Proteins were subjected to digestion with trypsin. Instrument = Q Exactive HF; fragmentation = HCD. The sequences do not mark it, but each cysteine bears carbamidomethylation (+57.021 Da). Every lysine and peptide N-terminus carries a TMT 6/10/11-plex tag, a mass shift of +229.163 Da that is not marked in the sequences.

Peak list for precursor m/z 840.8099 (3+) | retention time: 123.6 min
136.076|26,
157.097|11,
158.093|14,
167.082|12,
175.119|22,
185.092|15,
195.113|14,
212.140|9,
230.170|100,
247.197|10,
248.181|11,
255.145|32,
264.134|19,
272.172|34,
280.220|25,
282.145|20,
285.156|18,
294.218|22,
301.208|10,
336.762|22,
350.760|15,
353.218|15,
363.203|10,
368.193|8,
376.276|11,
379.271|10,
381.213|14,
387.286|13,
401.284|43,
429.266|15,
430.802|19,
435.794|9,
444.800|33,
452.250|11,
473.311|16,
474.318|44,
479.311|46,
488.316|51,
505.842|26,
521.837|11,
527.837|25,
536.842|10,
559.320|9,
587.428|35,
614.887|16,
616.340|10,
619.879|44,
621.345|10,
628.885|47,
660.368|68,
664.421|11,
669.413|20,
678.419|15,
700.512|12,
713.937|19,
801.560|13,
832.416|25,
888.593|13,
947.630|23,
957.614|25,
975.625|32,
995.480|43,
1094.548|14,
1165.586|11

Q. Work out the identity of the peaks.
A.
Imm-Y: 136.08
SP-CO internal: 157.10
y1-NH3: 158.09
SP-H2O internal: 167.08
y1: 175.12
SP internal: 185.09
PP internal: 195.11
intact tag: 230.17
y2-NH3: 255.15
SPP-H2O internal: 264.13
y2: 272.17
SPP internal: 282.15
b1^2: 294.22
b2^2: 350.76
PPSV internal: 381.21
b3^2: 401.28
b4-H2O^2: 435.79
b4^2: 444.80
PPSVA internal: 452.25
b5-H2O^2: 479.31
b5^2: 488.32
b6-H2O^2: 527.84
b6^2: 536.84
y5: 559.32
b1: 587.43
b8-H2O^2: 619.88
b8^2: 628.89
y6: 660.37
b9-H2O^2: 669.41
b9^2: 678.42
b2: 700.51
b10^2: 713.94
b3: 801.56
y8: 832.42
b4: 888.59
a5: 947.63
b5-H2O: 957.61
b5: 975.63
y9: 995.48
y10: 1094.55
y11: 1165.59

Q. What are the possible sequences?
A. KITSSPPSVAVYGDTTSVPR (confidence 99%)

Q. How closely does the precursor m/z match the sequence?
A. We calculate m/z 840.8073, so the error is +3.1 ppm.